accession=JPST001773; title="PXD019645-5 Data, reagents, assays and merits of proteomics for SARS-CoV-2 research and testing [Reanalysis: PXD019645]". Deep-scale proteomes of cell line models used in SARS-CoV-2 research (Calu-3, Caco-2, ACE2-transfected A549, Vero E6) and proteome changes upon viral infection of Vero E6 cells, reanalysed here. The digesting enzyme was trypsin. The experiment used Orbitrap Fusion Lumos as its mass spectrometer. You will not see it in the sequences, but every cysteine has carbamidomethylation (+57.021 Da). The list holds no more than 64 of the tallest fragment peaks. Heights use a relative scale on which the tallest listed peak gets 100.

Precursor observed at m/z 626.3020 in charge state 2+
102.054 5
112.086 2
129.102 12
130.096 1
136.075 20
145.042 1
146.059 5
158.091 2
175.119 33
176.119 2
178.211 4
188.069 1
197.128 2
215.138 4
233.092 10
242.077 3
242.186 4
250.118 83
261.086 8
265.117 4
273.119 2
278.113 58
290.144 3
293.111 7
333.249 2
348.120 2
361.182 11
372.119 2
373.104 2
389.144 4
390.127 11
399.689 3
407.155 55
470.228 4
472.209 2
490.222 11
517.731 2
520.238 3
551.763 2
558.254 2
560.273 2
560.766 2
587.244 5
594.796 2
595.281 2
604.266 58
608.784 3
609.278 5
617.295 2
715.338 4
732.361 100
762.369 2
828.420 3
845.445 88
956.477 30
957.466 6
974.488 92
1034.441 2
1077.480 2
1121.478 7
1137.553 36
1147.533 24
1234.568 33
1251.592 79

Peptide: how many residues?
10 residues.

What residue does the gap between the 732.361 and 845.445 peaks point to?
A difference of 113.084 is observed; it matches leucine or isoleucine (L/I), residue mass 113.084.

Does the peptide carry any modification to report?
No modification to report.

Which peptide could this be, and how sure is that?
{"NYEIKNEADR": "99%"}

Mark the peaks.
immonium E 102.05 | immonium R-NH3 112.09 | immonium Y 136.08 | y1-NH3 158.09 | y1 175.12 | internal IK 242.19 | a2 250.12 | b2-NH3 261.09 | internal YE-CO 265.12 | y2-NH3 273.12 | b2 278.11 | y2 290.14 | internal YE 293.11 | y3 361.18 | b3-H2O 389.14 | b3-NH3 390.13 | b3 407.16 | y4-H2O 472.21 | y4 490.22 | b4 520.24 | y9-H2O++ 560.27 | y9-NH3++ 560.77 | y5-NH3 587.24 | y5 604.27 | prec-H2O++ 617.30 | y6-NH3 715.34 | y6 732.36 | b6 762.37 | y7-NH3 828.42 | y7 845.45 | y8-H2O 956.48 | y8-NH3 957.47 | y8 974.49 | b9 1077.48 | y9 1137.55 | prec 1251.59

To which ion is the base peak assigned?
The m/z 732.361 peak is y6, meaning the last 6 residues (KNEADR), charge 1+.